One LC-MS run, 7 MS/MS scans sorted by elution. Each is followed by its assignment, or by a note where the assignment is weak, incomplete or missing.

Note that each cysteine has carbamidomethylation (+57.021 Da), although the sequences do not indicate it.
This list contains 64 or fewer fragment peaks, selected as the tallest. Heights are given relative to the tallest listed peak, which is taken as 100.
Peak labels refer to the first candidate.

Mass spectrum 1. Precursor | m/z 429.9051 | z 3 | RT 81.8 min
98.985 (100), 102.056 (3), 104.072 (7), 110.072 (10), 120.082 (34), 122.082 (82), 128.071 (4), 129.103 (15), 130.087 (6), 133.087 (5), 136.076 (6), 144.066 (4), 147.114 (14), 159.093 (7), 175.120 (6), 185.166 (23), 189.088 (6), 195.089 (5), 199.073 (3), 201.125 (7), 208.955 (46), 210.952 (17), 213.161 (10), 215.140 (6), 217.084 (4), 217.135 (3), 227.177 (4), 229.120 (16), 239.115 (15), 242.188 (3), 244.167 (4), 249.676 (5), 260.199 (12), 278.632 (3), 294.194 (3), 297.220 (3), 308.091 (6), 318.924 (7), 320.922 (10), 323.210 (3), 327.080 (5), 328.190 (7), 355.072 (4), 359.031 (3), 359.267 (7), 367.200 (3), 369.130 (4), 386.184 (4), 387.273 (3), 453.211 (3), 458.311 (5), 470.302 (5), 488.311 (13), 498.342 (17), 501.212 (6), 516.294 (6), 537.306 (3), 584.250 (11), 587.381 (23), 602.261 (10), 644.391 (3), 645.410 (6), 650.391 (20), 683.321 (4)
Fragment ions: y1 (147.114) | y2 (260.199) | y3 (359.267) | y4 (488.311) | y5 (587.381) | y5 2+ (294.194) | b2 (239.115) | b3 (386.184) | b4 (501.212) | b5 (602.261) | y1-H2O (129.103) | y1-NH3 (130.087) | y2-H2O (242.188) | y4-H2O (470.302) | y9-H2O 2+ (516.294) | b5-H2O (584.250) | b6-H2O (683.321) | int VVE (328.190) | imm(E) (102.056) | imm(H) (110.072) | imm(F) (120.082)
Assignment: THFDTVVEVLK
Conf.: high, 99%
Not ruled out: none found

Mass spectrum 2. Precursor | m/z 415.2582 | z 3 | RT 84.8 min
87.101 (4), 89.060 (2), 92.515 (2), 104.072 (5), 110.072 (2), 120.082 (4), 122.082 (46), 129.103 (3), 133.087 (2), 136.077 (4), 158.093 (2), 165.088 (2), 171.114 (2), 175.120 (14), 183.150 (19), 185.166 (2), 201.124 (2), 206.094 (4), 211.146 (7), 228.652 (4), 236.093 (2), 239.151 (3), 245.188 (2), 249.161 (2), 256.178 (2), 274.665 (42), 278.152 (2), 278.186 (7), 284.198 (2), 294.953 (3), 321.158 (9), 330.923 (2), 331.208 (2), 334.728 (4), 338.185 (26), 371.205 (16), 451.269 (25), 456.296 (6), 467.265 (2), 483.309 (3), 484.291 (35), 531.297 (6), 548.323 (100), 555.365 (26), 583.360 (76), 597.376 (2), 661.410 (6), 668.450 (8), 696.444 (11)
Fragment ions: y1 (175.120) | y2 (338.185) | y3 (451.269) | y4 (548.323) | y4 2+ (274.665) | y5 (661.410) | y5 2+ (331.208) | b2 (256.178) | b3 (371.205) | b4 (484.291) | b5 (583.360) | b6 (696.444) | y1-NH3 (158.093) | y2-NH3 (321.158) | y4-NH3 (531.297) | b2-NH3 (239.151) | b2-NH3 2+ (120.082) | b4-NH3 (467.265) | a4 (456.296) | a5 (555.365) | a6 (668.450) | int LP-CO (183.150) | int LP (211.146) | imm(Y) (136.077)
Assignment: VRDIVLPIYR
Conf.: high, 99%
Not ruled out: none found

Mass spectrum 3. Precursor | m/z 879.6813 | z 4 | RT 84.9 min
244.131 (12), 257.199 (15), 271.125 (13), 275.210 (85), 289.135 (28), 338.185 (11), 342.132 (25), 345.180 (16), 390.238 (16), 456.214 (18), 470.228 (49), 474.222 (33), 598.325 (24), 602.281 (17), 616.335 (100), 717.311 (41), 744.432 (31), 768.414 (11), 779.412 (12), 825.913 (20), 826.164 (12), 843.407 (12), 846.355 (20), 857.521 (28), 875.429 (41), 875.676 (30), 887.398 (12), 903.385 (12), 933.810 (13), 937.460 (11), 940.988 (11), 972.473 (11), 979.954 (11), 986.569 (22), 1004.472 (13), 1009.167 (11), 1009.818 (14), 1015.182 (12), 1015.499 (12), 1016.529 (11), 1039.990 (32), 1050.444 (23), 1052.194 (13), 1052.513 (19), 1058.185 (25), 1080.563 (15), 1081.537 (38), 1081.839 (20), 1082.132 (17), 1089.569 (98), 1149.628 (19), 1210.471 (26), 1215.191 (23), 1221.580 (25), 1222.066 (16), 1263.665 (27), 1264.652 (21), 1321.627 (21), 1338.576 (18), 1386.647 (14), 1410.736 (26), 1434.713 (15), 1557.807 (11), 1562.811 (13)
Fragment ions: y2 (275.210) | y3 (390.238) | y5 (616.335) | y6 (744.432) | y7 (857.521) | y8 (986.569) | y9 (1149.628) | y10 (1263.665) | y11 (1410.736) | y12 (1557.807) | y12 2+ (779.412) | y15 2+ (940.988) | y18 2+ (1089.569) | y23 3+ (933.810) | b3 (345.180) | b4 (474.222) | b5 (602.281) | b6 (717.311) | b7 (846.355) | b8 (903.385) | b9 (1050.444) | b10 (1210.471) | b11 (1338.576) | b17 2+ (979.954) | b23 2+ (1386.647) | y2-H2O (257.199) | y5-H2O (598.325) | y18-H2O 2+ (1080.563) | b4-H2O (456.214) | prec-NH3 4+ (875.429) | int DK (244.131) | int CK (289.135) | int PED (342.132) | int KPED (470.228) | prec-NH3 4+ isotope (875.676)
Assignment: TDKEQDEGFCKPSIVSHFFNYEIKPEDKK
Conf.: high, 99%
Not ruled out: none found

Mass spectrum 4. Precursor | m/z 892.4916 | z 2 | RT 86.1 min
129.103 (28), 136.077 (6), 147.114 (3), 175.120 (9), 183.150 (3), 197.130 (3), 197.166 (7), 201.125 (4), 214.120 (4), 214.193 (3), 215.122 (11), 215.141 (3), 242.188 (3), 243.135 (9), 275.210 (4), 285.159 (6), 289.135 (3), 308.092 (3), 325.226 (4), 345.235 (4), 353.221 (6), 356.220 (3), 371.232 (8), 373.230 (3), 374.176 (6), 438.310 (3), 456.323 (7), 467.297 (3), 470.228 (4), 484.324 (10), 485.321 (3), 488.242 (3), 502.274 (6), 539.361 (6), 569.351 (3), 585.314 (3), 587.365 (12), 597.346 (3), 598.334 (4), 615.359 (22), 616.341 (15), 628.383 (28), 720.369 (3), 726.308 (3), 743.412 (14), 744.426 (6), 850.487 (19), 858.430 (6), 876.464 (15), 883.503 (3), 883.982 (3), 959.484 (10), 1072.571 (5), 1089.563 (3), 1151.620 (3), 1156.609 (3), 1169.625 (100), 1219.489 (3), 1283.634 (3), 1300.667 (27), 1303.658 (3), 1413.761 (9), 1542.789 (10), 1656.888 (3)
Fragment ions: y1 (175.120) | y4 (484.324) | y11 (1413.761) | y12 (1542.789) | b10 (1300.667) | y4-NH3 (467.297) | y7-H2O (883.503) | y9-NH3 (1169.625) | y9-NH3 2+ (585.314) | b10-NH3 (1283.634) | prec-NH3 2+ (883.982) | int LEL (356.220)
Assignment: QLELNERTCRLVPR
Conf.: low, 55%
Not ruled out: none found

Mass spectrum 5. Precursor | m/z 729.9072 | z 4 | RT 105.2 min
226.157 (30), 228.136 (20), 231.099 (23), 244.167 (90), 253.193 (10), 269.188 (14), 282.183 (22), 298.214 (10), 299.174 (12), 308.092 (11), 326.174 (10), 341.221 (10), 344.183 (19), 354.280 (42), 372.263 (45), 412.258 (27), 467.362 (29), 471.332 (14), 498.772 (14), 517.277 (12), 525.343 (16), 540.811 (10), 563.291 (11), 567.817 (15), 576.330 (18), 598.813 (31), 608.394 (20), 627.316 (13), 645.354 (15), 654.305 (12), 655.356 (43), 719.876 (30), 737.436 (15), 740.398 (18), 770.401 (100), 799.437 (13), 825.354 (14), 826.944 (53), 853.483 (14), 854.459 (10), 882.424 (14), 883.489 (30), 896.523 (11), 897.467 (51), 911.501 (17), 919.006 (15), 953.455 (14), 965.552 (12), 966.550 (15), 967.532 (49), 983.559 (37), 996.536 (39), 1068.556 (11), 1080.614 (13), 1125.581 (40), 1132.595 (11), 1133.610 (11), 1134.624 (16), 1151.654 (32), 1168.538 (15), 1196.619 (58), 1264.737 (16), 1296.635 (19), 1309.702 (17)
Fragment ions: y2 (244.167) | y3 (372.263) | y4 (471.332) | y5 (608.394) | y6 (737.436) | y7 (897.467) | y8 (996.536) | y8 2+ (498.772) | y9 (1125.581) | y9 2+ (563.291) | y10 (1196.619) | y10 2+ (598.813) | y11 (1309.702) | y11 2+ (655.356) | y12 2+ (719.876) | y13 2+ (770.401) | y14 2+ (826.944) | y15 2+ (883.489) | y16 2+ (919.006) | y17 2+ (967.532) | y17 3+ (645.354) | y20 2+ (1132.595) | y24 3+ (911.501) | b3 (298.214) | b4 (412.258) | b5 (525.343) | b8 (896.523) | b9 (983.559) | b10 (1080.614) | b10 2+ (540.811) | b11 (1151.654) | b11 2+ (576.330) | b12 (1264.737) | y2-H2O (226.157) | b9-H2O (965.552) | b11-NH3 (1134.624) | b11-NH3 2+ (567.817) | int LN (228.136) | int TE (231.099) | int PAL (282.183) | int ALN (299.174) | int LTE-H2O (326.174) | int LNL (341.221) | int LTE (344.183)
Assignment: LALNLKENSPALLTELAEVCEHVKPK
Conf.: high, 99%
Not ruled out: none found

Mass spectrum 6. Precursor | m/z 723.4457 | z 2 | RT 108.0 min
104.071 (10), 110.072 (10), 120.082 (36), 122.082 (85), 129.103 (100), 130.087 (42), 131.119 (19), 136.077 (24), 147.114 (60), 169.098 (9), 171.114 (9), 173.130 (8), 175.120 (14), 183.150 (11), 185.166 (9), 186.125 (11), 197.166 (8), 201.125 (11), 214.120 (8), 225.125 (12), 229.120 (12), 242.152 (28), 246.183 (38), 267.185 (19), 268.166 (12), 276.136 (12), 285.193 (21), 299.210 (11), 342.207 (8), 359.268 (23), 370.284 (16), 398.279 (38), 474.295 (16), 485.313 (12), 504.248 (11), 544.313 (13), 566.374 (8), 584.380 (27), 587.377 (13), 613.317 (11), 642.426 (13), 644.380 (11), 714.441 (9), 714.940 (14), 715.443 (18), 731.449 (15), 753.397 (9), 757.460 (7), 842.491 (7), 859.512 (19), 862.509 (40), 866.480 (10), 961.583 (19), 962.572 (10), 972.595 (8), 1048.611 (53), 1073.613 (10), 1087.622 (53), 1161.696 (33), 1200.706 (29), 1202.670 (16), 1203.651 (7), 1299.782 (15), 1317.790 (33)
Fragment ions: y1 (147.114) | y2 (246.183) | y3 (359.268) | y4 (474.295) | y5 (587.377) | y6 (715.443) | y7 (862.509) | y8 (961.583) | y9 (1048.611) | y10 (1161.696) | y12 (1317.790) | b2 (186.125) | b3 (285.193) | b4 (398.279) | b5 (485.313) | b6 (584.380) | b7 (731.449) | b8 (859.512) | b9 (972.595) | b10 (1087.622) | b10 2+ (544.313) | b11 (1200.706) | b12 (1299.782) | y1-H2O (129.103) | y1-NH3 (130.087) | b2-NH3 (169.098) | b3-H2O (267.185) | b3-NH3 (268.166) | b6-H2O (566.374) | b8-NH3 (842.491) | a4 (370.284) | prec-H2O 2+ (714.441) | int LS-CO (173.130) | int LS (201.125) | int LD (229.120) | int QL (242.152) | int FQ (276.136) | int LDL (342.207) | int FQLD (504.248) | imm(F) (120.082) | prec-H2O 2+ isotope (714.940)
Assignment: KGVLSVFQLDLVK
Conf.: high, 99%
Not ruled out: none found

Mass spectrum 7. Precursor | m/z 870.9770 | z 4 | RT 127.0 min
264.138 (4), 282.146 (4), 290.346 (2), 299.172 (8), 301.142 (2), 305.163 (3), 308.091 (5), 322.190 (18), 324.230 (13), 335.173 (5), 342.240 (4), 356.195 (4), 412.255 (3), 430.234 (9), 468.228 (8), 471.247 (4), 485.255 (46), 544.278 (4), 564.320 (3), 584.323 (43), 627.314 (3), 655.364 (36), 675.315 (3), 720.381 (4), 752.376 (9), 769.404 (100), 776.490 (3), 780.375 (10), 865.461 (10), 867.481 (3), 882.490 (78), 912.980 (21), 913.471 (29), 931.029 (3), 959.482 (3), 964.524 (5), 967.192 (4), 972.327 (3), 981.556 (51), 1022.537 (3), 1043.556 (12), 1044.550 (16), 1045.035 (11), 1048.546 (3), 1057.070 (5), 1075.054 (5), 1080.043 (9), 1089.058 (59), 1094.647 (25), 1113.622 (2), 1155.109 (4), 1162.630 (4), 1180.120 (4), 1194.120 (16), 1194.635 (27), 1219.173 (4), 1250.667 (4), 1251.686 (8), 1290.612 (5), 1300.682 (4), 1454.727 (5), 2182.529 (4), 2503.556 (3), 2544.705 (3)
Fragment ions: y2 (322.190) | y3 (485.255) | y4 (584.323) | y5 (655.364) | y6 (769.404) | y7 (882.490) | y8 (981.556) | y9 (1094.647) | b19 2+ (1089.058) | b21 2+ (1194.120) | b22 2+ (1250.667) | y2-NH3 (305.163) | y3-NH3 (468.228) | y6-NH3 (752.376) | y7-NH3 (865.461) | y8-NH3 (964.524) | b18-NH3 2+ (1045.035) | b19-H2O 2+ (1080.043) | int PPS-H2O (264.138) | int PPS (282.146) | int LNA (299.172) | int PLL (324.230)
Assignment: DM[Oxidation]TEDRIPEILERPLPPSAPLLVLNAVYFR
Conf.: fairly high, 90%
Not ruled out: none found

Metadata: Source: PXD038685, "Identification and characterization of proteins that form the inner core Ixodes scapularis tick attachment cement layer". The study's record names Ixodes scapularis and Oryctolagus cuniculus. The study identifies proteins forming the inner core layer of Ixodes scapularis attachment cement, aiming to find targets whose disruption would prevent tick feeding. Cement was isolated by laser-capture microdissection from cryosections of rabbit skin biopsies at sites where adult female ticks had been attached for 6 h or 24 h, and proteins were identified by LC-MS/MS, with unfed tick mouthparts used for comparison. Laser-captured cement from skin cryosections extracted in urea buffer, reduced (TCEP), alkylated (iodoacetamide), trypsin-digested in solution; nanoflow reversed-phase C18 LC-MS/MS on Easy NanoLC II with Q Exactive, searched against tick and rabbit proteins. Recorded for this sample: extract: urea protein extract, trypsin digest. The digesting enzyme was trypsin. MS used: Q Exactive HF.